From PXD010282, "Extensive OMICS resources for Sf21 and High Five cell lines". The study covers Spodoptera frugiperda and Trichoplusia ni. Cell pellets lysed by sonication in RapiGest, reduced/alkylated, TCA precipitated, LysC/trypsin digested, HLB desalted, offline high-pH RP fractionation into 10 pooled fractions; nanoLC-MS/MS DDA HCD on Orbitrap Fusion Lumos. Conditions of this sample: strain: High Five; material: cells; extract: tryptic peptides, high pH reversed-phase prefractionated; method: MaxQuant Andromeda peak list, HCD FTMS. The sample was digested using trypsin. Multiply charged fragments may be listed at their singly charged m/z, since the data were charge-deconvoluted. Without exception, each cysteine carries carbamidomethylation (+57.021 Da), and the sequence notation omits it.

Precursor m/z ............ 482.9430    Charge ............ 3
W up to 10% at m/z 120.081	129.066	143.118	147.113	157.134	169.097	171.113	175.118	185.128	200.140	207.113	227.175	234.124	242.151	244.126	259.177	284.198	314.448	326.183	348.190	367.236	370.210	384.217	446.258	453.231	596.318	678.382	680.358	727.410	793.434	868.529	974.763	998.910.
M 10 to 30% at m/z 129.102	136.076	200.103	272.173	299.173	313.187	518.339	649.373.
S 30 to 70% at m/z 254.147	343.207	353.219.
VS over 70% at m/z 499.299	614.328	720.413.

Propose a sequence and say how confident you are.
1) KLLYMAIDGVAPR - 99%

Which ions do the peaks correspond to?
136.076 is imm. Y, 143.118 is int VA-CO, 157.134 is int AI-CO, 169.097 is int AP, 171.113 is int VA, 175.118 is y1, 185.128 is int AI, 227.175 is int LL, 272.173 is y2, 326.183 is y3-NH3, 343.207 is y3, 499.299 is y5, 518.339 is b4, 596.318 is y6-H2O, 614.328 is y6, 649.373 is b5, 720.413 is b6, 727.410 is y7

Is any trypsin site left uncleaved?
1, located after K1.

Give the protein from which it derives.
5'-3' exoribonuclease (LOC118275454, A0A9R0EP69, Spodoptera frugiperda), residues 96 to 108; number of other genes with the same peptide: 3.

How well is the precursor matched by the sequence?
Theoretical m/z = 482.9428, thus error = +0.5 ppm.